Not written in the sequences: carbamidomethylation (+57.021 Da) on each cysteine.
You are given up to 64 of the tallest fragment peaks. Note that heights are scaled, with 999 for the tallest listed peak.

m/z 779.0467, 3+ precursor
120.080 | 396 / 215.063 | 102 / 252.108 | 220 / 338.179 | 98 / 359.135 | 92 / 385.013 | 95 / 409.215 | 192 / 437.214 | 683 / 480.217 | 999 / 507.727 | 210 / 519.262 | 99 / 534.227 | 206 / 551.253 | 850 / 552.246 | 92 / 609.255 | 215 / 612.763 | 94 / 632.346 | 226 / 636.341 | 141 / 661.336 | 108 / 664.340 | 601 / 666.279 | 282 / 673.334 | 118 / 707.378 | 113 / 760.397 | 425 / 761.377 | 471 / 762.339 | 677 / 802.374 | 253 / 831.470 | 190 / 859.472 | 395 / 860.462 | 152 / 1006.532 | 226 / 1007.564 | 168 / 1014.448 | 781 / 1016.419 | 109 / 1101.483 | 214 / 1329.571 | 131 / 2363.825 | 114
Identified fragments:
imm F	120.080
y2	338.179
y8++	507.727
b4	519.262
y9++	551.253
b5	632.346
b11++	661.336
y5	673.334
b6	760.397
y6	802.374
b7	859.472
b8	1006.532
y8	1014.448
y9	1101.483
y11	1329.571
Sequence: RSQFLQVFNNSPDETAYYR
Confidence: probable
Modified residues: none
Molecular formula: C104H151N29O33
Bonds covered: 10 of 18
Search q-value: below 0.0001
Order taken from the database: R1-F4, P12-D13, T15-Y17, Y18-R19

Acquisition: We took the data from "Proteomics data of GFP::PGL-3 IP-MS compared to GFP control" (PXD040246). Species sampled: Caenorhabditis elegans. Proteolytic enzyme: trypsin. Recorded with HCD fragmentation (instrument: Orbitrap Exploris 480).